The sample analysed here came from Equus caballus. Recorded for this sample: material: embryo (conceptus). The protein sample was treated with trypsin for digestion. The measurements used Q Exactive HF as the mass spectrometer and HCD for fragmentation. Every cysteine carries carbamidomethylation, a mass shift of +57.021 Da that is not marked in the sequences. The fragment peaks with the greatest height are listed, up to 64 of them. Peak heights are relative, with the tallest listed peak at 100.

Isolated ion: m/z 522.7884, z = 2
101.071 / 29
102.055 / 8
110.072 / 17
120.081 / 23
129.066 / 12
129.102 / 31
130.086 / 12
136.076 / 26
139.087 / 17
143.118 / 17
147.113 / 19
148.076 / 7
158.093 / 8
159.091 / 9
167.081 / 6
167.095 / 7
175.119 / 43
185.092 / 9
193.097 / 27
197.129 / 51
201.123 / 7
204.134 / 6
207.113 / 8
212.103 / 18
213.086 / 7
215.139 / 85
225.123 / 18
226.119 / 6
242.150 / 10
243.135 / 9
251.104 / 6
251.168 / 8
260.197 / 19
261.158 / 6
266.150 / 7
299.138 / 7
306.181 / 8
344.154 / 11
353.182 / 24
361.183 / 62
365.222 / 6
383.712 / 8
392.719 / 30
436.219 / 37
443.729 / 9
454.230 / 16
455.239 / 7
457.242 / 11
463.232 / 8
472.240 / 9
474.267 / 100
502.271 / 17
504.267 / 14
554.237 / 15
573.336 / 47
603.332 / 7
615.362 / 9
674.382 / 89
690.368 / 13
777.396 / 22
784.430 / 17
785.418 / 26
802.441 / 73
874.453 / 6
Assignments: imm. Q (101.071), a_1+ (102.055), y_1-NH3+ (158.093), y_1+ (175.119), TV internal (201.123), a_2+ (215.139), b_2-H2O+ (225.123), IQ internal (242.150), b_2+ (243.135), y_3-NH3+ (344.154), b_3-H2O+ (353.182), y_3+ (361.183), y_7-H2O++ (392.719), b_4-H2O+ (454.230), y_4-NH3+ (457.242), b_4+ (472.240), y_4+ (474.267), y_5+ (573.336), y_6+ (674.382), y_7-H2O+ (784.430), y_7-NH3+ (785.418), y_7+ (802.441)
Potential peptides:
#1 EIQTVLGER: 99%
Theoretical neutral mass: 1043.5611 Da; Error: +1.1 ppm; Share of listed intensity explained: 56%; Backbone bonds with an ion: 6 of 8; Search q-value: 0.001; Protein match: Aromatase (CYP19A1, O46512); Protein positions: 335-343; Organism: Equus caballus